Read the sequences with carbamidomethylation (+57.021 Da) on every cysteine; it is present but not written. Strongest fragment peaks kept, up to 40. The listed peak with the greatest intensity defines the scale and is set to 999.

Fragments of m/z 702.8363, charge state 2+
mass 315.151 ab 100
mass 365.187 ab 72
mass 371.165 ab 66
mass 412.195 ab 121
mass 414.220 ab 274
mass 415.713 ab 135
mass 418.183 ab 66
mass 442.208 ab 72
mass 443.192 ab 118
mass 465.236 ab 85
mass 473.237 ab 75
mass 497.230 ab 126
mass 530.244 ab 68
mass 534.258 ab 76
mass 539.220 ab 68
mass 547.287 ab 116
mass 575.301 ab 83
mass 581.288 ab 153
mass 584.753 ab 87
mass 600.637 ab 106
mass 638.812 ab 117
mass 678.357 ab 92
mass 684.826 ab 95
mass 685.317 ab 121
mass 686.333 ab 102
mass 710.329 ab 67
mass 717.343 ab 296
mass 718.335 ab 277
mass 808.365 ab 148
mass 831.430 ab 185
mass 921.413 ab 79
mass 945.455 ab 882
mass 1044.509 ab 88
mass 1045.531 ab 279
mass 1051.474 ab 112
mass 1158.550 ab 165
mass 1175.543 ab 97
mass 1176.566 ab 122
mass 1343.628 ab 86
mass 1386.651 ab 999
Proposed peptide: QTMVDLHNQYR (99%)
Modified residues: none; Molecular formula: C59H93N19O19S; Bonds covered: 7 of 10; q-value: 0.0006; Protein match: Peptidase inhibitor 16 (Pi16, Q9ET66); Location: 36-46; Species: Mus musculus; Observed mass: 1403.658 Da; Order not fixed by the main ion series: H7-Q9, Y10-R11
What each peak is: 945.455 (y7+), 717.343 (y5+), 1158.550 (y9-NH3+), 808.365 (b7-NH3+), 415.713 (y6++), 443.192 (b4-NH3+), 638.812 (y10++), 1175.543 (y9+), 1044.509 (y8+), 921.413 (b8-H2O+), 534.258 (b9++), 473.237 (y7++), 442.208 (b4-H2O+)

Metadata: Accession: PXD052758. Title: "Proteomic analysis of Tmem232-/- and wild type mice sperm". Organism: Mus musculus. Sample conditions: material: sperm from caudal epididymis; time: 8 weeks old; multiplexed genotypes: Tmem232 knockout and wild type. The proteins were cleaved with trypsin. These spectra were measured on timsTOF Pro. Fragment peaks have been charge-reduced to 1+ wherever their charge could be determined.